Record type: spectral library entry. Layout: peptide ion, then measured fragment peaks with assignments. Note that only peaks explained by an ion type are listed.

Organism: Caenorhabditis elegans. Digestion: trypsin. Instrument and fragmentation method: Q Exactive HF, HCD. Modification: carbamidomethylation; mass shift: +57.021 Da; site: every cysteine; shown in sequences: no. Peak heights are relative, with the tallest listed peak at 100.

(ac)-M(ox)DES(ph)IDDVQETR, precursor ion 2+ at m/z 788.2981
175.119 18 y1+
190.053 100 b1+
245.076 19 int(DE)
276.168 20 y2+
305.081 14 b2+
405.207 13 y3+
533.271 20 y4+
747.361 17 y6+
862.392 58 y7+
ID confidence: 0.99

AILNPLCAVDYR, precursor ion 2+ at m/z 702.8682
136.076 35 imm Y
157.134 69 a2+
175.119 14 y1+
183.149 26 int(PL-CO)
185.128 68 b2+
200.140 7 int(LN-CO)
211.144 22 int(PL)
228.135 25 int(LN)
298.213 15 b3+
338.182 74 y2+
392.172 5 y6++
453.206 5 y3+
497.244 21 y8++
623.315 7 y5+
783.347 26 y6+
896.444 21 y7+
993.485 100 y8+
1107.519 32 y9+
1220.605 6 y10+
ID confidence: 0.99

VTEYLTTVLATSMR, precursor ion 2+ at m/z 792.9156
136.076 59 imm Y
173.129 13 a2+
183.113 60 b2-H2O+
201.124 36 b2+
312.156 53 b3-H2O+
330.167 16 b3+
394.160 14 int(TEY)
565.273 16 y5+
678.359 58 y6+
777.426 14 y7+
878.480 48 y8+
979.521 100 y9+
1092.600 48 y10+
1255.669 21 y11+
ID confidence: 0.99

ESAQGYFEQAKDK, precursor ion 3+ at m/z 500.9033
120.081 100 imm F
129.102 85 y1-H2O+
130.086 19 y1-NH3+
136.076 38 imm Y
147.113 27 y1+
262.140 7 y2+
287.134 6 int(SAQ)
433.224 8 y7++
443.258 18 y4-H2O+
461.274 6 y4+
543.268 13 y9++
589.329 6 y5+
598.783 19 y10-NH3++
718.375 6 y6+
865.433 8 y7+
ID confidence: 0.99